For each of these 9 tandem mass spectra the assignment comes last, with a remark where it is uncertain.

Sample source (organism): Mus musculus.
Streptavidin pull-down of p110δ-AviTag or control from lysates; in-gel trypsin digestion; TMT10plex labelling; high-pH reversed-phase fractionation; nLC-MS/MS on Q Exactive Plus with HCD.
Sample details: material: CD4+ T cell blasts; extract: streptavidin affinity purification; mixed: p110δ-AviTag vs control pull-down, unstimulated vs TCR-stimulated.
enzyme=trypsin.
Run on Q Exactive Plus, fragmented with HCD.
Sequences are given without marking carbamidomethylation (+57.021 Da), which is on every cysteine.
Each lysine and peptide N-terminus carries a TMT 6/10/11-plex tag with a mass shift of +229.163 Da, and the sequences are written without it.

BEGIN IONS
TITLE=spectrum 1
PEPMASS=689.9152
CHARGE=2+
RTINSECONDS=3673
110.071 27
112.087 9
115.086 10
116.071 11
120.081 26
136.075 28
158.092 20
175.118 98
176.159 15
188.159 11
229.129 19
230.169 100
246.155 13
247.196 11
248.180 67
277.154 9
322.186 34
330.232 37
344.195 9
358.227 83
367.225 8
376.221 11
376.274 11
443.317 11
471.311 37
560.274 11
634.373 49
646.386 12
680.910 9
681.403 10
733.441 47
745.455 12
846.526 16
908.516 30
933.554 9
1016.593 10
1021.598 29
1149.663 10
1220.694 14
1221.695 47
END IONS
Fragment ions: R-NH3 immonium = 112.087 | Y immonium = 136.075 | y1-NH3 = 158.092 | y1 = 175.118 | y2-NH3 = 229.129 | tag ion = 230.169 | y2 = 246.155 | int IY = 277.154 | a1 = 330.232 | b1 = 358.227 | int IYV = 376.221 | a2 = 443.317 | b2 = 471.311 | b3 = 634.373 | y6 = 646.386 | prec-H2O++ = 680.910 | prec-NH3++ = 681.403 | b4 = 733.441 | y7 = 745.455 | b5 = 846.526 | y8 = 908.516 | b6 = 933.554 | b7-H2O = 1016.593 | y9 = 1021.598
Leading candidate: QIYVISTVAR, 0.99

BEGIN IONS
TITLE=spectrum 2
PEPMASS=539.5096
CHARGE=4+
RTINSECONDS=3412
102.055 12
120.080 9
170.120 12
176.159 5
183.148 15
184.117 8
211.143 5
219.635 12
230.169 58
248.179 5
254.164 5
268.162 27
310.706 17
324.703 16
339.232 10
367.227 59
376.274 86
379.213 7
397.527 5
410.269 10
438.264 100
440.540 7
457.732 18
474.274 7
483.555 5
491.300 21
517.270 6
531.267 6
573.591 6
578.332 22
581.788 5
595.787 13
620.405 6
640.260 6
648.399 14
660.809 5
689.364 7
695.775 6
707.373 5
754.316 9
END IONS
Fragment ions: E immonium = 102.055 | F immonium = 120.080 | int PL-CO = 183.148 | b1++ = 184.117 | int PL = 211.143 | b2++ = 219.635 | tag ion = 230.169 | b3++ = 268.162 | b4++ = 324.703 | a1 = 339.232 | b1 = 367.227 | y1 = 376.274 | a2 = 410.269 | b2 = 438.264 | y2-NH3 = 474.274 | y2 = 491.300 | y3 = 578.332 | b8++ = 595.787 | a4 = 620.405 | y8++ = 640.260 | b4 = 648.399 | y4-H2O = 689.364 | y9-H2O++ = 695.775 | y4 = 707.373 | y10++ = 754.316
Leading candidate: HAPLVEFEEEESDK, carrying a calcium ion in place of two protons (+37.947 Da) at an undetermined site, 0.90

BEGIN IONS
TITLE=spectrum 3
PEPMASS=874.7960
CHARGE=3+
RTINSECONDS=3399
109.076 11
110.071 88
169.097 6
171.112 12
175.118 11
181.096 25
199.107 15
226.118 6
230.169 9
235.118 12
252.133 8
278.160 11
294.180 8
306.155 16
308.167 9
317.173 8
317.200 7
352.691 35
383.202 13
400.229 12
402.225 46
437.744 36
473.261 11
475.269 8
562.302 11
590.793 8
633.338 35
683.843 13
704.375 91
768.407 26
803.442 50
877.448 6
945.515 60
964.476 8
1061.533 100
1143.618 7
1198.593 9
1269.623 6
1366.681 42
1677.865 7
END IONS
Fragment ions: H immonium = 110.071 | int AP = 169.097 | int AV = 171.112 | y1 = 175.118 | int PT-H2O = 181.096 | int PT = 199.107 | int QP = 226.118 | tag ion = 230.169 | int HP = 235.118 | int PAH = 306.155 | b1 = 317.200 | y3-NH3 = 383.202 | y3 = 400.229 | b3 = 475.269 | b4 = 562.302 | y10-H2O++ = 590.793 | b5 = 633.338 | y12++ = 683.843 | b6 = 704.375 | b7 = 803.442 | y7 = 877.448 | b9 = 945.515 | y8 = 964.476 | y9 = 1061.533 | b11 = 1143.618 | y10 = 1198.593 | y11 = 1269.623 | y12 = 1366.681 | y15 = 1677.865
Leading candidate: SSASAAVAAPTLPAHPSTFTQPQR, 0.99

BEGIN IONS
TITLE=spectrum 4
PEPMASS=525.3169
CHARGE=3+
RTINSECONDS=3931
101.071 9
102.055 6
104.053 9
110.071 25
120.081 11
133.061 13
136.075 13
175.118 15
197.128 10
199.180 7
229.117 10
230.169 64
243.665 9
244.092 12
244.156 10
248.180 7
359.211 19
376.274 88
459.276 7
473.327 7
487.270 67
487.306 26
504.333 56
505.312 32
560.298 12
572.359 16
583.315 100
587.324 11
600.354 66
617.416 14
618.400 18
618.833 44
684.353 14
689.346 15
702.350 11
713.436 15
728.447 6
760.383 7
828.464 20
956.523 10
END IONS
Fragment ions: Q immonium = 101.071 | E immonium = 102.055 | int LD = 229.117 | tag ion = 230.169 | int DQ = 244.092 | y2-NH3++ = 244.156 | b1 = 359.211 | y1 = 376.274 | a2 = 459.276 | b2 = 487.270 | y2 = 504.333 | a3 = 572.359 | b3 = 600.354 | y3 = 617.416 | b4 = 713.436 | y4-NH3 = 728.447 | b5 = 828.464 | b6 = 956.523
Leading candidate: EQLLDQLQK picked at isotope +1, 0.99

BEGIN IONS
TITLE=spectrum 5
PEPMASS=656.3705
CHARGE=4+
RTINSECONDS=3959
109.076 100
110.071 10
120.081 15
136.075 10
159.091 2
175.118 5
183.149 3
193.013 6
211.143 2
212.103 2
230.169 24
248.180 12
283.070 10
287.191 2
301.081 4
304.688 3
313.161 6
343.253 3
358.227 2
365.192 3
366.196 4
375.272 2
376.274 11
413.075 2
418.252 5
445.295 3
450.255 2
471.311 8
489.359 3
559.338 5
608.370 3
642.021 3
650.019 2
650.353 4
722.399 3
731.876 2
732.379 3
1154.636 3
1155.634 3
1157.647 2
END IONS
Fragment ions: H immonium = 110.071 | y1 = 175.118 | tag ion = 230.169 | b3++ = 304.688 | b1 = 343.253 | b5++ = 418.252 | b2 = 471.311 | b3 = 608.370 | y10++ = 731.876 | y10++ M+1 = 732.379
Leading candidate: LQHINPLLPTCLNKEESR picked at isotope +2, 0.85 or something unlisted, 0.15

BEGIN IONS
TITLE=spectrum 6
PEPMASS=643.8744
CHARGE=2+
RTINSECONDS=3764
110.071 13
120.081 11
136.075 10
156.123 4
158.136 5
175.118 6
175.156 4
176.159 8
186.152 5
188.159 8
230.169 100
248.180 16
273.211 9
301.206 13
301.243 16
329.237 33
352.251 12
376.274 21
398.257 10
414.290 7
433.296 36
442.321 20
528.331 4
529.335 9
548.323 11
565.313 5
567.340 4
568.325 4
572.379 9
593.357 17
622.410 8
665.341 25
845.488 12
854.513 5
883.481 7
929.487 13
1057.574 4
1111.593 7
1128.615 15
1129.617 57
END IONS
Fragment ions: F immonium = 120.081 | tag ion = 230.169 | a1 = 273.211 | b1 = 301.206 | y1 = 376.274 | b2 = 414.290 | b3 = 528.331 | y3 = 622.410 | b4 = 665.341
Leading candidate: ALNDFVK with a sodium ion in place of a proton (+21.982 Da) (unlocalised), 0.90

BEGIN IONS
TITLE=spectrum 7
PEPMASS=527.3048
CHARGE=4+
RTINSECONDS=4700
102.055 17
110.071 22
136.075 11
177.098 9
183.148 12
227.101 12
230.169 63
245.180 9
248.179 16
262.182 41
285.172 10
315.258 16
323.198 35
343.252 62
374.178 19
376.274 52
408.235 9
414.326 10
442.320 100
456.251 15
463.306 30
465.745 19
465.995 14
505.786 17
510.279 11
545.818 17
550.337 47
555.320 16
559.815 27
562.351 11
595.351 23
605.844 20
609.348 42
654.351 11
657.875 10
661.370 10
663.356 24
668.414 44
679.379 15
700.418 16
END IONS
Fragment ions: nothing assigned
Leading candidate: no reliable match

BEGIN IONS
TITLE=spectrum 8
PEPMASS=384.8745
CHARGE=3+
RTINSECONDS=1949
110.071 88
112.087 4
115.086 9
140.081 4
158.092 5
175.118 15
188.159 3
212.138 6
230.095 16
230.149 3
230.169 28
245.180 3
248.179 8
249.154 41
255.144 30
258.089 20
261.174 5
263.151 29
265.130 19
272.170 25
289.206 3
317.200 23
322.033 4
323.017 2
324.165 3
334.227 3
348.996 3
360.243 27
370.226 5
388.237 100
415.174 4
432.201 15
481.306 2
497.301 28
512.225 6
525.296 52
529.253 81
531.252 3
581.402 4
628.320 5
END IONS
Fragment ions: H immonium = 110.071 | R-NH3 immonium = 112.087 | y1-NH3 = 158.092 | y1 = 175.118 | int PC-CO = 230.095 | tag ion = 230.169 | y2-NH3 = 255.144 | int PC = 258.089 | b3++ = 263.151 | y4++ = 265.130 | y2 = 272.170 | a1 = 289.206 | b1 = 317.200 | a2 = 360.243 | b2-H2O = 370.226 | b2 = 388.237 | y3-NH3 = 415.174 | y3 = 432.201 | a3 = 497.301 | y4-NH3 = 512.225 | b3 = 525.296 | y4 = 529.253 | y5 = 628.320
Leading candidate: SAHVPCPR, 0.99

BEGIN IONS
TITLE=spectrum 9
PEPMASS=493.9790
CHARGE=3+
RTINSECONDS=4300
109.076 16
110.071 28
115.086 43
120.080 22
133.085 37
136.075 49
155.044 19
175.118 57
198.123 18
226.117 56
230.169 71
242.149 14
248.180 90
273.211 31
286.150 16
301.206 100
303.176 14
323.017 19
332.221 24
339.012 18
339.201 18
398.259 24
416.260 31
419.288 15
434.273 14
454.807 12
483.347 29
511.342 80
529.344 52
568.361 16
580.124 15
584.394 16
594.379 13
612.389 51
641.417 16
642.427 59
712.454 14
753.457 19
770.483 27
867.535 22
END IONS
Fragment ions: y1 = 175.118 | int PQ-CO = 198.123 | int PQ = 226.117 | tag ion = 230.169 | int QL = 242.149 | a1 = 273.211 | y2-NH3 = 286.150 | b1 = 301.206 | y2 = 303.176 | int PQL = 339.201 | b2 = 398.259 | y3 = 416.260 | y7++ = 434.273 | a3 = 483.347 | b3 = 511.342 | y4 = 529.344 | a4 = 584.394 | b4-H2O = 594.379 | b4 = 612.389 | y5 = 642.427 | y6-NH3 = 753.457 | y6 = 770.483 | y7 = 867.535
Leading candidate: APLTPQLLLQR picked at isotope +1, 0.99